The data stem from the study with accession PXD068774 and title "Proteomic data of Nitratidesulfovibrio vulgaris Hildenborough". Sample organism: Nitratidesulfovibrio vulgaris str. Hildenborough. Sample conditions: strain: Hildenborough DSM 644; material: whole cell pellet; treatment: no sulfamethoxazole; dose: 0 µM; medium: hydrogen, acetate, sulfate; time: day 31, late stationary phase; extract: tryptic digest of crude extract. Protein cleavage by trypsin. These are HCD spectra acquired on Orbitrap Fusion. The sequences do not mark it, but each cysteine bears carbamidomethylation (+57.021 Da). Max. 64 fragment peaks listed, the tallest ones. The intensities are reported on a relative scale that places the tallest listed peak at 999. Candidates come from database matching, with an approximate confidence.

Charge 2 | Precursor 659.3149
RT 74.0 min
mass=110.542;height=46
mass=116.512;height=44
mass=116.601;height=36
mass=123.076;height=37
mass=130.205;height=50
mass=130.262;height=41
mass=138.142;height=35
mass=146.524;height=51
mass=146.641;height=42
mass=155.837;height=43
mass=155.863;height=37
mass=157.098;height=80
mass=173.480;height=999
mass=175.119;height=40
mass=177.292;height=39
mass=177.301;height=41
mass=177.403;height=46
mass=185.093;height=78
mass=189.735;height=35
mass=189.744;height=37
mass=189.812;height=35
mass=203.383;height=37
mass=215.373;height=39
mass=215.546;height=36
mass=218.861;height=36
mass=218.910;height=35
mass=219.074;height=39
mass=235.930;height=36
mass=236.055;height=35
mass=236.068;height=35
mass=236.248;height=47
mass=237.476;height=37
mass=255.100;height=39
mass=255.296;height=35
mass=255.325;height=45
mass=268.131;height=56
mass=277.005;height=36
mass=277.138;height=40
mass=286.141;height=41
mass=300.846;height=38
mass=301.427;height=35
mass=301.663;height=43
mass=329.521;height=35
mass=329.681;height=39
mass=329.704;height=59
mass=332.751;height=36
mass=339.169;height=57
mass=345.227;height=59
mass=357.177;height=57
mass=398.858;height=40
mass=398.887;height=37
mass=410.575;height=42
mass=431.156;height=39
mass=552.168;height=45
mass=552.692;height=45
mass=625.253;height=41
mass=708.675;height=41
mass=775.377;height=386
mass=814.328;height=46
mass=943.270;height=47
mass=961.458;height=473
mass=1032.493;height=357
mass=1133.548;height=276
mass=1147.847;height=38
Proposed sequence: SPTAWDWELGR
Confidence: 99%
PTMs: none
From protein: Uncharacterized protein (Dvul_2712, A0A0H3ABL8)
Location: 3-13
Neutral mass: 1316.615 Da
Peak labels: 157.098: a2, 175.119: y1, 185.093: b2, 268.131: b3-H2O, 286.141: b3, 339.169: b4-H2O, 345.227: y3, 357.177: b4, 431.156: internal DWE, 775.377: y6, 961.458: y7, 1032.493: y8, 1133.548: y9